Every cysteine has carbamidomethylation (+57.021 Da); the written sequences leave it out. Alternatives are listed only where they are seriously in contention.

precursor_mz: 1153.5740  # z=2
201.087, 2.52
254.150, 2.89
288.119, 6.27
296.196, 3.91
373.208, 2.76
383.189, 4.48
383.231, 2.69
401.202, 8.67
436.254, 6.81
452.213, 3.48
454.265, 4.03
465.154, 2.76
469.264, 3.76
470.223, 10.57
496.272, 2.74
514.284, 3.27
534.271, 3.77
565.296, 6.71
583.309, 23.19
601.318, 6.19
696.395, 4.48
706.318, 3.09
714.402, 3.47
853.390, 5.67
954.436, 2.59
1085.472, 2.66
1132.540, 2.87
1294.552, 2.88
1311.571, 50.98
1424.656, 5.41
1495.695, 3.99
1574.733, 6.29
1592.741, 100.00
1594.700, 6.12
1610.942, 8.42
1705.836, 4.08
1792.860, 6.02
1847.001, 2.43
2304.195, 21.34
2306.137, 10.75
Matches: {"LSAELSLPALPEMTFGDNCLK": "99%"}
Molecular formula: C101H164N24O33S2
Precursor error: +0.0 ppm
Protein match: TIP41-like protein (NEMVEDRAFT_v1g232080, A7RPF4)
Residues: 30-50
Organism: Nematostella vectensis
Measured neutral mass: 2305.133 Da
Residues the ladder does not order: L1-E4, P11-E12, G16-D17, N18-K21
Peak assignments: 201.087: int(AE); 254.150: b3-H2O; 288.119: int(SAE); 373.208: a4; 383.189: b4-H2O; 401.202: b4; 496.272: b5-H2O; 514.284: b5; 534.271: y4; 583.309: b6-H2O; 601.318: b6; 696.395: b7-H2O; 706.318: y6; 714.402: b7; 853.390: y7; 954.436: y8; 1085.472: y9; 1294.552: y11-NH3; 1311.571: y11; 1424.656: y12; 1495.695: y13; 1574.733: y14-H2O; 1592.741: y14; 1705.836: y15; 1792.860: y16; 2306.137: parent

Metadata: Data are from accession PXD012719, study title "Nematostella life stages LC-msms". Derived from Nematostella vectensis. The proteins underwent trypsin digestion. The peptides were measured on Q Exactive. Peaks come from MaxQuant's processed lists, in which most multiply charged fragments are given as 1+.